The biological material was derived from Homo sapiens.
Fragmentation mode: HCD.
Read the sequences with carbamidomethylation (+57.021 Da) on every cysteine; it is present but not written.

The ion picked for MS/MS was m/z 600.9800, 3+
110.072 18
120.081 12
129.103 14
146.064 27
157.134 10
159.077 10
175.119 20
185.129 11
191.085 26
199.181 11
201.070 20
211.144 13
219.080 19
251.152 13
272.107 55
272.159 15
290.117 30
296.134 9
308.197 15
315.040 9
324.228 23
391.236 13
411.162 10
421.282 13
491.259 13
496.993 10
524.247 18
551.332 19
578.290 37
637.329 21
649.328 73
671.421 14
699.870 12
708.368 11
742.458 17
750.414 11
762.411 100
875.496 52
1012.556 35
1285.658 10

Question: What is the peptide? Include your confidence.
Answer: MSALLDSAHLLASSTQR
Assignment confidence: 99%
Not ruled out: none in contention

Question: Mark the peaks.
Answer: 110.072: immonium H | 157.134: int. AL-CO | 159.077: int. SA | 175.119: y1 | 185.129: int. AL | 191.085: a2 | 201.070: b2-H2O | 219.080: b2 | 251.152: int. HL | 272.107: b3-H2O | 272.159: int. SAL | 290.117: b3 | 296.134: int. SAH | 411.162: int. DSAH | 491.259: y4 | 578.290: y5 | 649.328: y6 | 699.870: y13++ | 762.411: y7 | 875.496: y8 | 1012.556: y9 | 1285.658: y12

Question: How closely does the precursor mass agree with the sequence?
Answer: Using the theoretical m/z of 600.9806, one obtains an error of -1.0 ppm.